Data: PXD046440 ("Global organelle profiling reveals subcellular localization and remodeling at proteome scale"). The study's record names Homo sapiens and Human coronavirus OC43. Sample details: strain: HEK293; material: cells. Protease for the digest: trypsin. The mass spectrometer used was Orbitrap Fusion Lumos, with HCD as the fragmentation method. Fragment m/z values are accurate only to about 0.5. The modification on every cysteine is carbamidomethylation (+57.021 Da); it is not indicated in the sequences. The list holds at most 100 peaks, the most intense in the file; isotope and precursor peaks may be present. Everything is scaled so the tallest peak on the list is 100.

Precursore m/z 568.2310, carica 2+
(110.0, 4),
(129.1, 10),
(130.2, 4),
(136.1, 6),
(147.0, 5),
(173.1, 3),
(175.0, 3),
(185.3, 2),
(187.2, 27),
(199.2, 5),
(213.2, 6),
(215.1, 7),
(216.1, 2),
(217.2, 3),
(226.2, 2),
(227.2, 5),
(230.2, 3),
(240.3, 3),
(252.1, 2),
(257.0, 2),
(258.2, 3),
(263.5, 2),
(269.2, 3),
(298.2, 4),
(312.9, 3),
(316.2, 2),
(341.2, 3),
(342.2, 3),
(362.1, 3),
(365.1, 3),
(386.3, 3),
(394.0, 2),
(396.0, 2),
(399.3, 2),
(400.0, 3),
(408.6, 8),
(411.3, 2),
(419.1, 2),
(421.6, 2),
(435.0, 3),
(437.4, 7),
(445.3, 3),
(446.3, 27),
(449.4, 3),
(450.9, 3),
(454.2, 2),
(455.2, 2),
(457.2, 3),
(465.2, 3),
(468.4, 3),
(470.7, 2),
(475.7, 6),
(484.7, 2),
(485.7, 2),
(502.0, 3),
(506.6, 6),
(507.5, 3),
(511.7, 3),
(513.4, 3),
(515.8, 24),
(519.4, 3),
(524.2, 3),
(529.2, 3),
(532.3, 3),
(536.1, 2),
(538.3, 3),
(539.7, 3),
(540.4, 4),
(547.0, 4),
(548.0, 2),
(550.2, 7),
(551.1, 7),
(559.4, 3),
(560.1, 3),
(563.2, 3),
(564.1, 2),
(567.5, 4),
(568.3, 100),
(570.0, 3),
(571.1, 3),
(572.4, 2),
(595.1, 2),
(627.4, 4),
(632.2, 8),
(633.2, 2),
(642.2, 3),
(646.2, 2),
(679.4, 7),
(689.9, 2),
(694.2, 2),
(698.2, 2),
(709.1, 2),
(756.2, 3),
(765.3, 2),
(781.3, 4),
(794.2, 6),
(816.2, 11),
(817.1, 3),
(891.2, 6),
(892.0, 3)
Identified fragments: 129.1 (y(1)-18) | 147.0 (y(1)) | 342.2 (b(3)) | 365.1 (y(3)) | 446.3 (y(8)^2) | 457.2 (b(4)) | 551.1 (y(5)) | 559.4 (prec-18^2) | 642.2 (b(6)) | 679.4 (y(6)) | 794.2 (y(7)) | 891.2 (y(8)) | 892.0 (y(8) 13C)
Best hit: EDPDQGESMK [99%]
Formula: C44H70N12O21S | Calculated monoisotopic mass: 1134.4499 Da | Mass error: -2.2 ppm | Explained intensity: 17% | Bonds covered: 7 of 9 | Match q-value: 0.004 | From protein: Glycosyltransferase 8 domain-containing protein 1 (GLT8D1, Q68CQ7) | Location: 139-148 | Protein's organism: Homo sapiens | Stretches of unproven order: E1-D2, S8-M9